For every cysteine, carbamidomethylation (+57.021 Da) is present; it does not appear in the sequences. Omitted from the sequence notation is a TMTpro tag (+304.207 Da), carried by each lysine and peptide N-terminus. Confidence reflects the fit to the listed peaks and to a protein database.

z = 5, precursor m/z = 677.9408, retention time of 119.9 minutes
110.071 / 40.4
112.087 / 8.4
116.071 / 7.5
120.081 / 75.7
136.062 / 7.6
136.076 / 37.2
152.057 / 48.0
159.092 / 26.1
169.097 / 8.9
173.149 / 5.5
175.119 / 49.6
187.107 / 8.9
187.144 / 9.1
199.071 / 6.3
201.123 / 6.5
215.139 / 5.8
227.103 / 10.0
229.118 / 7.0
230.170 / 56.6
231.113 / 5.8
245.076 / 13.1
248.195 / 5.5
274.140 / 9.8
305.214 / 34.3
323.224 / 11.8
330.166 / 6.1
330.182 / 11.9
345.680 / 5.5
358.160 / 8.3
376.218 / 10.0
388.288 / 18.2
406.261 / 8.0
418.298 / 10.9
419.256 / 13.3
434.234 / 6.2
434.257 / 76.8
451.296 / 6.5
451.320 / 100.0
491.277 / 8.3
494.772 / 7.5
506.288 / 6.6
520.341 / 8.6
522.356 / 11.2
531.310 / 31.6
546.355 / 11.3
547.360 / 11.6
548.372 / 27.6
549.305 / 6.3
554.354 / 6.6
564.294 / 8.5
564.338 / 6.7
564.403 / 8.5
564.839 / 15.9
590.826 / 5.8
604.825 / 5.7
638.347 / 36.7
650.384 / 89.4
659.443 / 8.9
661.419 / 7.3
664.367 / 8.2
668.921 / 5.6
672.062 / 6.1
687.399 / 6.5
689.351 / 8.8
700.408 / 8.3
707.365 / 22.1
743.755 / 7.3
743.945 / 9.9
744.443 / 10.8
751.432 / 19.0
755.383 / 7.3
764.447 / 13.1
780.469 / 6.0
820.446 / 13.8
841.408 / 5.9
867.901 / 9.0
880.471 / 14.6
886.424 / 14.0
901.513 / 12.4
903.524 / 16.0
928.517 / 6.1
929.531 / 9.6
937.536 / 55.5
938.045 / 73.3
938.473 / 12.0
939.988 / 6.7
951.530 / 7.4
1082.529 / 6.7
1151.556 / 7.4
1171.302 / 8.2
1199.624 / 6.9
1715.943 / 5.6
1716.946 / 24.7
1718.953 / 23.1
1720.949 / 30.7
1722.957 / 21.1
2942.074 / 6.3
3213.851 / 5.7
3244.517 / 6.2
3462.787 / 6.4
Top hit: NSNSLFTLDELIDQDDCISHSEPK
Match confidence: 0.90
Alternative assignments: none found
Matched intensity: 25%; Bond coverage: 10 of 23; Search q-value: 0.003; From protein: Zinc finger protein 638 (ZNF638, Q14966); Protein positions: 1638-1661; Residues the ladder does not order: N3-S4, F6-I12, D13-I18, S21-E22
Fragment annotation:
451.320	y1
548.372	y2
764.447	y4
901.513	y5
494.772	y6^2
330.182	y6^3
867.901	y12^2
419.256	b1
506.288	b2
707.365	b4
820.446	b5
689.351	b4-H2O
330.166	internal TLD
358.160	internal LDE
110.071	imm(H)
120.081	imm(F)
305.214	intact tag

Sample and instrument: Source species: Homo sapiens. The protease here was trypsin. Instrument and fragmentation method: Orbitrap Exploris 480, HCD.